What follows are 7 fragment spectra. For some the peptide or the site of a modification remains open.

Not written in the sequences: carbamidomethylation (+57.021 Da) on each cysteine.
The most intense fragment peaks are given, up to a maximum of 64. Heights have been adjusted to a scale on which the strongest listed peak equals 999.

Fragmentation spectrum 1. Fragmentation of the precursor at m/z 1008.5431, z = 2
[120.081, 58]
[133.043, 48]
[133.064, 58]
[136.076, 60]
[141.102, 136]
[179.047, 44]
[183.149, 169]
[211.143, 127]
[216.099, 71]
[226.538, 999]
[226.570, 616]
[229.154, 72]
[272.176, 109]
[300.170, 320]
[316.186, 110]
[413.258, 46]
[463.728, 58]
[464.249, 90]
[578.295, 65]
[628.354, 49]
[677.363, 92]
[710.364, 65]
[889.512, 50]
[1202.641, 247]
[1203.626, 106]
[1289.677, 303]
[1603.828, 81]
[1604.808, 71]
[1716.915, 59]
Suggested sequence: LWLTNVSPSEIVVNGPYK, 0.99
Mods: none | Calculated mass: 2015.0728 Da | Protein's organism: Fervidobacterium changbaicum
What each peak is:
136.076  Y immonium
272.176  a2
300.170  b2
413.258  b3
464.249  y4
578.295  y5
628.354  b5
677.363  y6
889.512  y8
1202.641  y11
1289.677  y12
1603.828  y15
1716.915  y16

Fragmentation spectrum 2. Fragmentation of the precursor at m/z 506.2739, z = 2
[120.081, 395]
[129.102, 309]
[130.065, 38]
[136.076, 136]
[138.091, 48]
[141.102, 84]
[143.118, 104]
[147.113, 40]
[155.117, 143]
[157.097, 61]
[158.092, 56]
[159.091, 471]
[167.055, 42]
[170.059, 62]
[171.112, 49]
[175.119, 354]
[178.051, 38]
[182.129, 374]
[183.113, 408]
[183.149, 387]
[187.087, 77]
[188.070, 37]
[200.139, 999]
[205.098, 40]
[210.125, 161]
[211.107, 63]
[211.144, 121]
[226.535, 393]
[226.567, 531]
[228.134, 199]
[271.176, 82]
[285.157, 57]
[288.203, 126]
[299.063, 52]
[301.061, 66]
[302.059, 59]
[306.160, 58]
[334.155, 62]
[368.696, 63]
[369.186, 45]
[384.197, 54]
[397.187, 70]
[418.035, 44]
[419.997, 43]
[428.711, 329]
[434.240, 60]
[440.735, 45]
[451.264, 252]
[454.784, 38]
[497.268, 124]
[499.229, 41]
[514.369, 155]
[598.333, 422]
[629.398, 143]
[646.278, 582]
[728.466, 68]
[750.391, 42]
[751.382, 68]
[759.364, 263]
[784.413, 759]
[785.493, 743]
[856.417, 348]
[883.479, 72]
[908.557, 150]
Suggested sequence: QVWFYLR, 0.50 or QVWFYIR, 0.50
What each peak is (first sequence):
120.081  F immonium
136.076  Y immonium
158.092  y1-NH3
159.091  W immonium
175.119  y1
200.139  a2
210.125  b2-H2O
211.107  b2-NH3
228.134  b2
271.176  y2-NH3
288.203  y2
306.160  int. WF-CO
334.155  int. WF
384.197  y5-NH3 2+
397.187  b3-NH3
434.240  y3-NH3
451.264  y3
497.268  p-H2O 2+
598.333  y4
784.413  y5
883.479  y6

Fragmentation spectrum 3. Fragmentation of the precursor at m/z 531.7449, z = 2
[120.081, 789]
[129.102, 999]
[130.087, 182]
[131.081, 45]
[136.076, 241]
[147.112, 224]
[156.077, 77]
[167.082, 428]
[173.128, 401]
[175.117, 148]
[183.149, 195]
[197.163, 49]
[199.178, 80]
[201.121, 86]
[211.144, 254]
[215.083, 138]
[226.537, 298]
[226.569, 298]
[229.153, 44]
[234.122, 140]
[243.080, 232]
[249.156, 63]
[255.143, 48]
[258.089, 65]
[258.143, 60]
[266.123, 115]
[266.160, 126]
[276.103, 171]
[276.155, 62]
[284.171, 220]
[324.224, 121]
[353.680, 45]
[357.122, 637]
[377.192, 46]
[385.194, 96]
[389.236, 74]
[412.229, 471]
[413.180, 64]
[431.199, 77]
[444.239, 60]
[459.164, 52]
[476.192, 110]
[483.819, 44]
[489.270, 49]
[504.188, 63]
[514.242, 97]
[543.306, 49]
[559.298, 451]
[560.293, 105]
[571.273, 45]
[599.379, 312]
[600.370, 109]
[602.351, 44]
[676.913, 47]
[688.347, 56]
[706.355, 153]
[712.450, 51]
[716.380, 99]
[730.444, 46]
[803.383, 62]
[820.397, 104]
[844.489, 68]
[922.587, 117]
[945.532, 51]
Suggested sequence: [-17.0265]-QMNFFGAHK, 0.99
Mods: cyclisation to pyroglutamate on the N-terminus | Calculated mass: 1061.4753 Da | Protein's organism: Fervidobacterium changbaicum
What each peak is:
120.081  F immonium
129.102  y1-H2O
130.087  y1-NH3
147.112  y1
215.083  a2
243.080  b2
266.123  int. GAH
266.160  y2-H2O
284.171  y2
357.122  b3
412.229  y4
476.192  a4
504.188  b4
559.298  y5
803.383  y7-NH3

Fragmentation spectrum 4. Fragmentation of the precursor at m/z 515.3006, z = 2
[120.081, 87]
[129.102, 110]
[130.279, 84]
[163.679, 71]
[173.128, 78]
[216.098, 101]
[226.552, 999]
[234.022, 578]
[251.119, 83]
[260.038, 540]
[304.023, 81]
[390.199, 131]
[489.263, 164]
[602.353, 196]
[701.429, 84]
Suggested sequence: LSQVIVDQK, 0.99
Mods: none | Calculated mass: 1028.5866 Da | Protein's organism: Fervidobacterium changbaicum
What each peak is:
129.102  y1-H2O
173.128  a2
390.199  y3
489.263  y4
602.353  y5
701.429  y6

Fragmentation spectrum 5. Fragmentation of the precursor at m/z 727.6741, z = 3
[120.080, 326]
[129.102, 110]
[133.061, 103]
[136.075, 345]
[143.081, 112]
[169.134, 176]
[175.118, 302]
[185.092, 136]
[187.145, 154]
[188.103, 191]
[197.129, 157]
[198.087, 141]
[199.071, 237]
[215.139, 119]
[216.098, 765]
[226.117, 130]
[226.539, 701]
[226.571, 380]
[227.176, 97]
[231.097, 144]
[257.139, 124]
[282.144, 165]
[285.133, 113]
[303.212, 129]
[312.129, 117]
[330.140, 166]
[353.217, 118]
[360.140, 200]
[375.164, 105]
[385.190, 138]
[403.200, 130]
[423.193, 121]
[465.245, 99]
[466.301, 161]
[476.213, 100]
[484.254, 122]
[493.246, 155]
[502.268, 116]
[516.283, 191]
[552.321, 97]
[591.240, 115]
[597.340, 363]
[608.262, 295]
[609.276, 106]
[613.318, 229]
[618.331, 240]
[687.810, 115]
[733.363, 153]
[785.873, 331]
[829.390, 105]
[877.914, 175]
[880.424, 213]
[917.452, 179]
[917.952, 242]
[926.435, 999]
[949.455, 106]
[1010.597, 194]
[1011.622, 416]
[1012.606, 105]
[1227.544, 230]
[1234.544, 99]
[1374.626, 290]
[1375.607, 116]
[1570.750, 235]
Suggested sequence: NTNPPSPVFSEMFDWEKR, 0.99
Mods: none | Calculated mass: 2179.9997 Da | Protein's organism: Fervidobacterium changbaicum
What each peak is:
120.080  F immonium
169.134  int. PV-CO
175.118  y1
185.092  int. PS
188.103  a2
197.129  int. PV
198.087  b2-H2O
199.071  b2-NH3
216.098  b2
282.144  int. PPS
303.212  y2
312.129  b3-H2O
330.140  b3
618.331  y4
687.810  y10 2+
733.363  y5
785.873  y12 2+
829.390  y13 2+
877.914  y14 2+
880.424  y6
926.435  y15 2+
1227.544  y9
1374.626  y10
1570.750  y12

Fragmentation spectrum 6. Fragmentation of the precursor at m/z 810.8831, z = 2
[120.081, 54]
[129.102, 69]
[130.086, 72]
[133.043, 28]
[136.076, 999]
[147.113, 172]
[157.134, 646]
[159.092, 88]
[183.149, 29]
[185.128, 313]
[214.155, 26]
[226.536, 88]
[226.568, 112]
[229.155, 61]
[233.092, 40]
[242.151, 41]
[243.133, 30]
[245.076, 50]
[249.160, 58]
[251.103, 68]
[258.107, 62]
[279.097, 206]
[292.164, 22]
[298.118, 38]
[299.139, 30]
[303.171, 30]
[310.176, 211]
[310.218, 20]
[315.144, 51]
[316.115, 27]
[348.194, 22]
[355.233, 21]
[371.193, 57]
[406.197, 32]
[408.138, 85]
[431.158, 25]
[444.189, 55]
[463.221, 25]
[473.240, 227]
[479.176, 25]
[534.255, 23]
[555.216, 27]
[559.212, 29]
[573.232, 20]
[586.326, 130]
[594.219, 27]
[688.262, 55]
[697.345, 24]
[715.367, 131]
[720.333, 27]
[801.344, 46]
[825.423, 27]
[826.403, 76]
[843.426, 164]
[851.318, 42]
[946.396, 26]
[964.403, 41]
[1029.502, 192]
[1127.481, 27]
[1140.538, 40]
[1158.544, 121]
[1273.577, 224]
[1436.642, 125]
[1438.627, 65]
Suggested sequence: ALYDEWQELYYK, 0.99
Mods: none | Calculated mass: 1619.7508 Da | Protein's organism: Fervidobacterium changbaicum
What each peak is:
129.102  y1-H2O
130.086  y1-NH3
136.076  Y immonium
147.113  y1
157.134  a2
159.092  W immonium
185.128  b2
243.133  int. EL
245.076  int. DE
251.103  int. YD-CO
258.107  int. QE
279.097  int. YD
292.164  y2-H2O
310.176  y2
315.144  int. WQ
348.194  b3
371.193  int. QEL
406.197  int. ELY
408.138  int. YDE
431.158  int. DEW
444.189  int. EWQ
463.221  b4
473.240  y3
534.255  int. QELY
559.212  int. DEWQ
573.232  int. EWQE
586.326  y4
594.219  int. YDEW
715.367  y5
825.423  y6-H2O
826.403  y6-NH3
843.426  y6
1029.502  y7
1140.538  y8-H2O
1158.544  y8
1273.577  y9
1436.642  y10

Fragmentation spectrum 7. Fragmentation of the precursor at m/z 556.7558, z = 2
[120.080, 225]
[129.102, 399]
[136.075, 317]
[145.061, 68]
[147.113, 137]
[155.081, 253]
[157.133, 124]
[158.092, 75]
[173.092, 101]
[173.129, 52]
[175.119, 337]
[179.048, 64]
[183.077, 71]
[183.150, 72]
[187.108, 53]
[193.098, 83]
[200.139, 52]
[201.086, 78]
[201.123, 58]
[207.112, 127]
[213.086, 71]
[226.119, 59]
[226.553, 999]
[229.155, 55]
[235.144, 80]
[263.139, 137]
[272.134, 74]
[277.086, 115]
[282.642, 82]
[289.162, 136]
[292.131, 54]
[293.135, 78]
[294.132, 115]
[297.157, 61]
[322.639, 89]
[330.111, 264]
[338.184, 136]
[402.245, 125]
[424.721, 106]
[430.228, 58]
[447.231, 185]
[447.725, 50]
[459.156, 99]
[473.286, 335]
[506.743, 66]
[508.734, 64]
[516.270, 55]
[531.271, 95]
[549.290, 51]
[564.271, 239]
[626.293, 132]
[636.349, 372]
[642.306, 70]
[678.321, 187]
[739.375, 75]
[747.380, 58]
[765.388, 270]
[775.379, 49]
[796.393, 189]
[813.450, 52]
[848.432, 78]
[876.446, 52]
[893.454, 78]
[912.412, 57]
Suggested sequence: EAM[+15.9949]EYALNR, 0.99
Mods: oxidation on M3 | Calculated mass: 1111.4968 Da | Protein's organism: Fervidobacterium changbaicum
What each peak is:
136.075  Y immonium
158.092  y1-NH3
173.092  a2
175.119  y1
183.077  b2-H2O
201.086  b2
272.134  y2-NH3
289.162  y2
330.111  b3-H2O
402.245  y3
459.156  b4-H2O
473.286  y4
636.349  y5
747.380  y6-H2O
765.388  y6
848.432  y7-CH4SO
912.412  y7

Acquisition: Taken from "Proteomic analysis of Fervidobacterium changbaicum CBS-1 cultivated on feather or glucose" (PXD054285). Sample origin: Fervidobacterium changbaicum. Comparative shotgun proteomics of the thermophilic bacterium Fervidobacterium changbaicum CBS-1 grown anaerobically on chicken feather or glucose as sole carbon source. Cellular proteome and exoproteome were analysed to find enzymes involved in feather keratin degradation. Peptides were produced with trypsin as the protease. The experiment used Orbitrap Exploris 480 as its mass spectrometer.